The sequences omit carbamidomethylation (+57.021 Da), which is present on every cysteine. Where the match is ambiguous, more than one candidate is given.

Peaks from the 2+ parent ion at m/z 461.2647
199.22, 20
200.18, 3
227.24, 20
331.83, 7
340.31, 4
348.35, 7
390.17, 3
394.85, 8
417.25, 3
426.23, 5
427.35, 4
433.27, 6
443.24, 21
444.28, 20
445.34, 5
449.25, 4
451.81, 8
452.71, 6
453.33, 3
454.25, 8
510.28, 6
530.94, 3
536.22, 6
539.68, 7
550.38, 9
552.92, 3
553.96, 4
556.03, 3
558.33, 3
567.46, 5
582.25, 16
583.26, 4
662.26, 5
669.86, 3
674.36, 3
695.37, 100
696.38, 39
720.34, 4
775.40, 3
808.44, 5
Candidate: IILQFCK
Est. probability: 0.99
Molecular formula: C43H72N10O10S; Precursor error: -0.6 ppm; Cleavages seen: 5 of 6; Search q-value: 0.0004; Protein: WD40 repeat-containing protein SMU1 (CHLRE_01g020400v5, A8HPU4); Residues: 13-19; Precursor neutral mass: 920.515 Da; Stretches of unproven order: F5-C6
Annotation:
- 695.37: y5
- 696.38: y5 isotope
- 227.24: b2
- 199.22: a2
- 582.25: y4
- 454.25: y3
- 348.35: y5++
- 808.44: y6
- 340.31: b3
- 583.26: y4 isotope
- 775.40: b6

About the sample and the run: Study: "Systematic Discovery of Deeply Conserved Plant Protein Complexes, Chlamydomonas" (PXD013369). The specimen is from Chlamydomonas reinhardtii. Experimental condition: run type: fraction series; material: whole cells; fraction: 50. The proteins had been digested by trypsin. Fragmentation method: CID. Expect fragment mass errors of up to 0.5 m/z.